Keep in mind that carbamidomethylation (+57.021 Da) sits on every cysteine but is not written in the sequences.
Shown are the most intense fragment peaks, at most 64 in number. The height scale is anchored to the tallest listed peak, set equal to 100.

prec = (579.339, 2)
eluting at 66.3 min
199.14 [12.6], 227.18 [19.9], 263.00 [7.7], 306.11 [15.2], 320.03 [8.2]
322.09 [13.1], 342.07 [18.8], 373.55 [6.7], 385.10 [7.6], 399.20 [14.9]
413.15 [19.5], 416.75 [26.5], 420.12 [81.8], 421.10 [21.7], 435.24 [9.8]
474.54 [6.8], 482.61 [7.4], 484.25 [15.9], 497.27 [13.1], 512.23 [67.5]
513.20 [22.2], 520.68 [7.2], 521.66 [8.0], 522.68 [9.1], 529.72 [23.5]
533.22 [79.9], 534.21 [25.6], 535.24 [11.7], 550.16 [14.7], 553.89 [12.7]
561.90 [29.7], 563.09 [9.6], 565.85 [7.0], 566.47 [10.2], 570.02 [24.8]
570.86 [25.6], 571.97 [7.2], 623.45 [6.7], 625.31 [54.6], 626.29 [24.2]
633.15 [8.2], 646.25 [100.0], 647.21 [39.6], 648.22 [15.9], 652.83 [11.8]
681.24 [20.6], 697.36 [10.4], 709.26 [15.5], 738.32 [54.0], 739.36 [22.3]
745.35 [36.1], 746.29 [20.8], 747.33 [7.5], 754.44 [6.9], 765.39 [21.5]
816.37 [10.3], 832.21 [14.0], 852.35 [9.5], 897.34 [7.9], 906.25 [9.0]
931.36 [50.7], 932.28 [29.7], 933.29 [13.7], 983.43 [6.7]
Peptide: LLDAVLLNMR, 0.99
Monoisotopic mass: 1156.6638 Da
Intensity explained: 65%
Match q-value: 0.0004
Measured neutral mass: 1156.663 Da
Stretches of unproven order: none
Annotated peaks:
646.25	y_5
420.12	y_3
533.22	y_4
512.23	b_5
625.31	b_6
738.32	b_7
931.36	y_8
647.21	y_5 13C
745.35	y_6
932.28	y_8 13C
534.21	y_4 13C
626.29	b_6 13C
739.36	b_7 13C
513.20	b_5 13C
421.10	y_3 13C
746.29	y_6 13C
227.18	b_2
413.15	b_4
342.07	b_3
484.25	a_5
306.11	y_2
199.14	a_2
816.37	y_7
852.35	b_8
522.68	y_9^2+
385.10	a_4
983.43	b_9

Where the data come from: The peptides result from digestion with trypsin. Method used for fragmentation: CID. Expect fragment mass errors of up to 0.5 m/z.